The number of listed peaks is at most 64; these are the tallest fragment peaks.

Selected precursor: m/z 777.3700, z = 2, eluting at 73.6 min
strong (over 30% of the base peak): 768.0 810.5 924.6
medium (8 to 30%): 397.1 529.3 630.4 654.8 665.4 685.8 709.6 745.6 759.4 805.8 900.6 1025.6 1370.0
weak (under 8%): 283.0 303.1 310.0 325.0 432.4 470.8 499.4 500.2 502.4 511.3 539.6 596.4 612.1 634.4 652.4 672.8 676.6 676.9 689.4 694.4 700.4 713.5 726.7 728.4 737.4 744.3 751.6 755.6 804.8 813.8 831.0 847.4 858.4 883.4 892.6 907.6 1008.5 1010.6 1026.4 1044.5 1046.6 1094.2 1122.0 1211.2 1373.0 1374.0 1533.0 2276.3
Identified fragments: 397.1 y3; 713.5 y6; 810.5 y7; 924.6 y8; 1370.0 y12; 685.8 y12(2+); 529.3 b5; 630.4 b6; 744.3 b7; 907.6 y8-NH3; 1008.5 y9-NH3; 596.4 y11-H2O(2+); 676.6 y12-H2O(2+); 1025.6 y9 or b10-H2O; 768.0 prec-H2O(2+)
Peptide call: ALC[+57.0215]AITNPTTNSYK
Confidence: secure, 99%
PTMs: carbamidomethylation on C3
Elemental formula: C66H108N18O23S
Mass error: -19.4 ppm
Share of listed intensity explained: 53%
Backbone bonds with an ion: 6 of 13
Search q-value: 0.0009

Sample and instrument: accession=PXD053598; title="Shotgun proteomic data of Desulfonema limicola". The sample is from Desulfonema limicola str. Jadebusen. Experimental condition: strain: Jadebusen; material: cells; extract: whole-cell urea/thiourea lysate, tryptic in-solution digest (shotgun). Proteolysis: trypsin. Mass spectrometer: Bruker Daltonics amaZon series. The fragment scans are low resolution (about ±0.5 m/z).